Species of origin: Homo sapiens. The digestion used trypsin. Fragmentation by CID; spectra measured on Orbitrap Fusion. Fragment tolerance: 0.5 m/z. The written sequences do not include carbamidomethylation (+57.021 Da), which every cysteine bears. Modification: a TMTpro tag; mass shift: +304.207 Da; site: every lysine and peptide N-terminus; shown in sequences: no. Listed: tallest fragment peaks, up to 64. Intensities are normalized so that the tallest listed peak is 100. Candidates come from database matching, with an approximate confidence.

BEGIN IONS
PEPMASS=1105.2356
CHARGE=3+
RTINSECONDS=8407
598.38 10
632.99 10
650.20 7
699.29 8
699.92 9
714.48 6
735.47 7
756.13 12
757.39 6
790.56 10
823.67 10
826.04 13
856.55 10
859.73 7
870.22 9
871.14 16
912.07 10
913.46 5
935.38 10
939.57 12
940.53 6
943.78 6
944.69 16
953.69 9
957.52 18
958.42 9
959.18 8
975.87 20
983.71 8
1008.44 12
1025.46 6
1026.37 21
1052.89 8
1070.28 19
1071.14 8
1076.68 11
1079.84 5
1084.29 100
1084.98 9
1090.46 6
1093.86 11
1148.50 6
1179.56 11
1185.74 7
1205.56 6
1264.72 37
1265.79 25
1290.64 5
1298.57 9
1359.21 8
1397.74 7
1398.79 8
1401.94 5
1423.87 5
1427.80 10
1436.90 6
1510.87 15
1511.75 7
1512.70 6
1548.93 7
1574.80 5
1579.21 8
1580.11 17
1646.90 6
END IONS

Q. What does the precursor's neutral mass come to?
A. Mass (neutral) 3312.685 Da, computed as (m/z − 1.00728) × 3.

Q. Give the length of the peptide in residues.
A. Length: 24 residues.

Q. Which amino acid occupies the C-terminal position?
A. It is lysine (K).

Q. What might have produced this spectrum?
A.
#1 HGEEVTPEDVLSAAM(ox)YPDVFAHFK, probability 99%

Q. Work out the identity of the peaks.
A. 598.38 = y_2; 632.99 = y_8^2; 699.29 = b_10^2; 714.48 = y_9^2; 735.47 = y_3; 756.13 = b_11^2; 757.39 = b_4; 790.56 = b_12-18^2; 823.67 = y_11^2; 826.04 = b_13-18^2; 856.55 = b_5; 939.57 = b_6-18 or y_22^3; 953.69 = y_5; 957.52 = b_6; 958.42 = b_6 isotope; 1008.44 = y_15^2; 1025.46 = b_16^2; 1179.56 = y_18^2; 1264.72 = y_8; 1265.79 = y_8 isotope; 1298.57 = b_9; 1397.74 = b_10; 1427.80 = y_9; 1436.90 = y_23^2; 1510.87 = b_11; 1511.75 = b_11 isotope; 1574.80 = y_10

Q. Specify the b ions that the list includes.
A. b4, b5, b6, b9, b10, b11 and b16.

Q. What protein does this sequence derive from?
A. Pyruvate carboxylase, mitochondrial (PC, P11498), residues 998 to 1021.

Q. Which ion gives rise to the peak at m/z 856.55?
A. m/z 856.55 is due to b_5, that is, the first 5 residues (HGEEV), charge 1+.

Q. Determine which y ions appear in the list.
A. y2, y3, y5, y8, y9, y10, y11, y15, y18 and y23.